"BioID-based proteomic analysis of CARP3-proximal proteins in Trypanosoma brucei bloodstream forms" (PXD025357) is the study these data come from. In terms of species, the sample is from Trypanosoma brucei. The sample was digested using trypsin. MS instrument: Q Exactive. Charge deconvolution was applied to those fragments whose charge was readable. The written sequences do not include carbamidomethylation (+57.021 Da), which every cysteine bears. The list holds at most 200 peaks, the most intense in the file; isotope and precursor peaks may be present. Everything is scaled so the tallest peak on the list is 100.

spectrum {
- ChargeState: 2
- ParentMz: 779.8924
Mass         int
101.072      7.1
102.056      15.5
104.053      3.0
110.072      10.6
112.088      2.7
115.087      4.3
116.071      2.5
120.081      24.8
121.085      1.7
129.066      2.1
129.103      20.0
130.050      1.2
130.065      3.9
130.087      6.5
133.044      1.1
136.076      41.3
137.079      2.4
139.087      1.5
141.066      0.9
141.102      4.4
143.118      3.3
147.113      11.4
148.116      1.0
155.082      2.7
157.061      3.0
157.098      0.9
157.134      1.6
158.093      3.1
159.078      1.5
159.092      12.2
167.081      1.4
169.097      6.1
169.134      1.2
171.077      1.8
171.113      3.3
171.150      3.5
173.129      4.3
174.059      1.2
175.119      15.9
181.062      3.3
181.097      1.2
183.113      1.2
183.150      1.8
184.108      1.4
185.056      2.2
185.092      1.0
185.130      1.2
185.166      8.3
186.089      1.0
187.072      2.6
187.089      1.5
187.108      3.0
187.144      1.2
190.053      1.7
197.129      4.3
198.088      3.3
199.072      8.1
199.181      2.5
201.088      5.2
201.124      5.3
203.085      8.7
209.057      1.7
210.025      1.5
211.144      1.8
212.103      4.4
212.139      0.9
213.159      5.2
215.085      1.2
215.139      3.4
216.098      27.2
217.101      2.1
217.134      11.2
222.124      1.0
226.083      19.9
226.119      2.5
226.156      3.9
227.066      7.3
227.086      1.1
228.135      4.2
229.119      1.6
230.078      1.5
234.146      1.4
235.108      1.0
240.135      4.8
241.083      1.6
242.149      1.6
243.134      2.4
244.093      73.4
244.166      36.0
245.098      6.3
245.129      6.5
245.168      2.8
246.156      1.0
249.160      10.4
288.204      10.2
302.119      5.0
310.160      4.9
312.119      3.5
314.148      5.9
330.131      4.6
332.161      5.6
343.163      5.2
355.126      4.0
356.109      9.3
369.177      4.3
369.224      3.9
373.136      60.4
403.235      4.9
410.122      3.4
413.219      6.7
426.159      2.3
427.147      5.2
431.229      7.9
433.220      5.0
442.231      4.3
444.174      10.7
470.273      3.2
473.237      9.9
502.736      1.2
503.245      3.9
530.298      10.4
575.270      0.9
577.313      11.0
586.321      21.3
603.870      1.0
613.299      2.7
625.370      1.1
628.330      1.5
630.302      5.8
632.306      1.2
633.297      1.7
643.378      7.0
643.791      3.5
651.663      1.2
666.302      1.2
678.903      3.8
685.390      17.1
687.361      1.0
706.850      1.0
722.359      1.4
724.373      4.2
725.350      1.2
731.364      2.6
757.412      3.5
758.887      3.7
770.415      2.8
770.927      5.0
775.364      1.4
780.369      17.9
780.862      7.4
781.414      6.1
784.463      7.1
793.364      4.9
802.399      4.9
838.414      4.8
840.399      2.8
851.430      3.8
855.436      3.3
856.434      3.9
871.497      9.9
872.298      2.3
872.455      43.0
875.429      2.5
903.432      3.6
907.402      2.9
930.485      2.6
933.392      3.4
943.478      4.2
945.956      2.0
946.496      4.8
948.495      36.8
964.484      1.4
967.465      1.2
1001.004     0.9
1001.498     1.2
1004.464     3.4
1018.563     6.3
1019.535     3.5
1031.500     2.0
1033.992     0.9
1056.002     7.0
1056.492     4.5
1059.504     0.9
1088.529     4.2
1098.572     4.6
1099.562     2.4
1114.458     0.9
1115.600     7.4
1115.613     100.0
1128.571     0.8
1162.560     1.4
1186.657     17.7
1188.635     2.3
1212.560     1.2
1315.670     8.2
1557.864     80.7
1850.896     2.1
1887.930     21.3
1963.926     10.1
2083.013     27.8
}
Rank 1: NEEAPFSVVLNDPK, 99%
PTMs: none
Formula: C69H107N17O24
Calculated mass: 1557.7675 Da
Precursor error: +1.8 ppm
Matched intensity: 47%
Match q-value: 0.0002
Taxon: Trypanosoma brucei
Stretches of unproven order: N1-E2, N11-D12
Assignments: 1115.613 = y10+, 244.093 = b2+, 373.136 = b3+, 244.166 = y2+, 216.098 = a2+, 120.081 = immonium F, 586.321 = y5+, 129.103 = y1-H2O+, 226.083 = b2-H2O+, 1186.657 = y11+, 685.390 = y6+, 102.056 = immonium E, 147.113 = y1+, 217.134 = internal-PF-CO, 444.174 = b4+, 530.298 = internal-PFSVV, 871.497 = y8+, 473.237 = y4+, 356.109 = b3-NH3+, 185.166 = internal-VL-CO, 431.229 = internal-PFSV, 227.066 = b2-NH3+, 784.463 = y7+, 245.129 = internal-PF, 130.087 = y1-NH3+, 1018.563 = y9+, 245.098 = b2+ 13C, 169.097 = internal-AP, 314.148 = internal-PFS-H2O, 332.161 = internal-PFS, 201.088 = internal-EA, 343.163 = internal-LND, 213.159 = internal-VL, 427.147 = b4-NH3+, 330.131 = internal-EEA, 141.102 = internal-AP-CO, 442.231 = internal-VLND, 228.135 = internal-LN, 355.126 = b3-H2O+, 226.156 = y2-H2O+, 312.119 = internal-EEA-H2O, 187.108 = internal-SV, 245.168 = y2+ 13C, 426.159 = b4-H2O+, 217.101 = a2+ 13C, 121.085 = immonium F 13C, 230.078 = internal-ND, 148.116 = y1+ 13C, 235.108 = internal-FS